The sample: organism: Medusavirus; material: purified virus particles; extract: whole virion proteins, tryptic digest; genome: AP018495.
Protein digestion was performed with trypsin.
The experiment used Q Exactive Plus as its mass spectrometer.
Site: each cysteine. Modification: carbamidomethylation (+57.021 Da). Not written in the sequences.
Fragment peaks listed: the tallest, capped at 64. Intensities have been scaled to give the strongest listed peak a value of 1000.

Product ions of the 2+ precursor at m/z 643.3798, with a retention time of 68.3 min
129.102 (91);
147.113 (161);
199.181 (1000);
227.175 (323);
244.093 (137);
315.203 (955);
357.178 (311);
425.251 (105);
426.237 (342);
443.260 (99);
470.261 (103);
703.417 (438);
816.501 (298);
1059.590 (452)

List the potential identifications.
LLDQLFIQPAK - 99%

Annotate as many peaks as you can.
mz,ion
129.102,y1-H2O
147.113,y1
199.181,a2
227.175,b2
244.093,internal DQ
315.203,y3
357.178,internal LDQ
425.251,y4-H2O
426.237,y4-NH3
443.260,y4
470.261,b4
703.417,y6
816.501,y7
1059.590,y9

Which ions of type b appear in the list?
b2 and b4.

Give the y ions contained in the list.
y1, y3, y4, y6, y7 and y9.

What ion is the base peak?
Ion a2 is the peak at m/z 199.181: the first 2 residues (LL), charge 1+, minus CO.

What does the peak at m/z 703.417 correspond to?
The ion y6 accounts for m/z 703.417: the last 6 residues (FIQPAK), charge 1+.